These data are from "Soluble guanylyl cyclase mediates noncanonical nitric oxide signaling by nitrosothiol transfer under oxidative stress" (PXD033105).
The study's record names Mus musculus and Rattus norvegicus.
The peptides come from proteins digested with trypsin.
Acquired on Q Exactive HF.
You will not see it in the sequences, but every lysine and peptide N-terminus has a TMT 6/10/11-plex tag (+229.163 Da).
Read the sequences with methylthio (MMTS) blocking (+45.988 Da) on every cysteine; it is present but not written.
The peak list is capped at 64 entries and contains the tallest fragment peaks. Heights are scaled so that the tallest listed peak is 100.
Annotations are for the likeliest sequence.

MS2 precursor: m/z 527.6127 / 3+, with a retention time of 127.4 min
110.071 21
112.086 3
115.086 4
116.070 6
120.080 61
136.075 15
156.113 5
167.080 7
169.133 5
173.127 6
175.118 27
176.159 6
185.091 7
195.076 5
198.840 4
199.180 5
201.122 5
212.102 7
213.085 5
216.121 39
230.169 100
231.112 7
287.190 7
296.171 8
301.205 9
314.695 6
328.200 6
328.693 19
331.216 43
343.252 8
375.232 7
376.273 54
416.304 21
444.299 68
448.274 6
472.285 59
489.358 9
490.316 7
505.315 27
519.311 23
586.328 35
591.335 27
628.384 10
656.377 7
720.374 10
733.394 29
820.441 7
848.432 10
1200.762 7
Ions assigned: y1 +R (175.118), y3 +SL (375.232), y4 +P (472.285), y5 +N (586.328), y6 +F (733.394), b1 +T (331.216), b2 +I (444.299), b3 +M(+15.99) (591.335), b4 +E (720.374), b5 +Q (848.432), b4-CH4SO (656.377), a2 (416.304), a5 (820.441), int PS-H2O (167.080), int SL-CO (173.127), int PS (185.091), int SL (201.122), int NP (212.102), immonium R-NH3 (112.086), immonium F (120.080), intact tag (230.169)
Proposed peptide: TIM(+15.99)EQFNPSLR - 99%
Error: -4.3 ppm | Share of listed intensity explained: 62% | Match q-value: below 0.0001 | Order not fixed by the main ion series: S9-L10